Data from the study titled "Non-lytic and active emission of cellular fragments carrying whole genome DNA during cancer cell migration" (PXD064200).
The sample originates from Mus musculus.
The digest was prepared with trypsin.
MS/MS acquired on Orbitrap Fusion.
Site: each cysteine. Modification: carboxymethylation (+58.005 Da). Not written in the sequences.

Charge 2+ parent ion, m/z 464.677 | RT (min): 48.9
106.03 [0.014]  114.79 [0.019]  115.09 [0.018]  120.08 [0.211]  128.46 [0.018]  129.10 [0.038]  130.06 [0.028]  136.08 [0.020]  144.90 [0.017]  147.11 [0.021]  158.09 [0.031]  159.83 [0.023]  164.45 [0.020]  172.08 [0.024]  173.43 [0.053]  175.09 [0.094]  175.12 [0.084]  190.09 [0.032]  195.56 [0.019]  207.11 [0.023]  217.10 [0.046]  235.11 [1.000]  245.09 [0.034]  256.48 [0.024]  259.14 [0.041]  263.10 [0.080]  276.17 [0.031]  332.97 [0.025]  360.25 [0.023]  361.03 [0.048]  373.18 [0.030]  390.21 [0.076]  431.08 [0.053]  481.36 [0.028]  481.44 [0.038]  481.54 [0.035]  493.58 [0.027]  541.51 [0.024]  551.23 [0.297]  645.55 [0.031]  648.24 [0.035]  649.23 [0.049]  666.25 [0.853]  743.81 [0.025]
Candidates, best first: {"DFDCNTR": "99%"}
Mods: only the fixed ones; Theoretical neutral mass: 927.3392 Da; Matched intensity: 76%; Bond coverage: 5 of 6; Stretches of unproven order: D1-F2
Ions assigned:
120.08	immonium F
158.09	y(1)-NH3
175.12	y(1)
235.11	a(2)
245.09	b(2)-H2O
259.14	y(2)-NH3
263.10	b(2)
276.17	y(2)
373.18	y(3)-NH3
390.21	y(3)
551.23	y(4)
648.24	y(5)-H2O
649.23	y(5)-NH3
666.25	y(5)